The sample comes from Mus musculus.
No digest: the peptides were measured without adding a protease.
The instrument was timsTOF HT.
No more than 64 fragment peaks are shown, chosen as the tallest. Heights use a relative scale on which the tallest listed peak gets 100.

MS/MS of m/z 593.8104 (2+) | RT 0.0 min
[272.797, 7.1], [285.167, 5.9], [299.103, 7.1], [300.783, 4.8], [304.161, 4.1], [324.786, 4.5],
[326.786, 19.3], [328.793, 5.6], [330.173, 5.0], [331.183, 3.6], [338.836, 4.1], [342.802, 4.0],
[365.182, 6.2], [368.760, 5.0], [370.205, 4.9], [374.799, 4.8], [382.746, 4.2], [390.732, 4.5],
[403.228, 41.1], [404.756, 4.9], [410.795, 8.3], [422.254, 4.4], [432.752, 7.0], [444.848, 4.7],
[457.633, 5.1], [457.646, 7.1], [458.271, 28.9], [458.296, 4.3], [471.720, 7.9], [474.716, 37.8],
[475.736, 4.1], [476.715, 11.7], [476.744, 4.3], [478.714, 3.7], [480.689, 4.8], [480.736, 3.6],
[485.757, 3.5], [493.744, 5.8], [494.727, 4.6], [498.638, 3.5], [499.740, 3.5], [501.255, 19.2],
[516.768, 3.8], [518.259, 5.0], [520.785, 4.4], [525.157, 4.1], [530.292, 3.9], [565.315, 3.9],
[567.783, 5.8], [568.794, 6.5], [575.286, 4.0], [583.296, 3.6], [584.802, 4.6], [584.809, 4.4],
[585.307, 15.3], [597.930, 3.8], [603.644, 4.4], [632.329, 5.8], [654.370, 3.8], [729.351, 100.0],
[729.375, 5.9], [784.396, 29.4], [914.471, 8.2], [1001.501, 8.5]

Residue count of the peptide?
Residue count: 12.

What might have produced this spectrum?
GKSGKPGGDVRE (0.99)

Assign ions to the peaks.
ion	m/z
y2	304.16
b4	330.17
y7^2+	365.18
y3	403.23
b5	458.27
y10^2+	501.26
y4	518.26
y5	575.29
precursor-18^2+	584.81
precursor-17^2+	585.31
y7	729.35
b9	784.40
y9	914.47
y10	1001.50

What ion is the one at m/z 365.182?
The peak at m/z 365.182 belongs to y7^2+, i.e. the last 7 residues (PGGDVRE), charge 2+.

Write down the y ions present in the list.
y2, y3, y4, y5, y7, y9 and y10.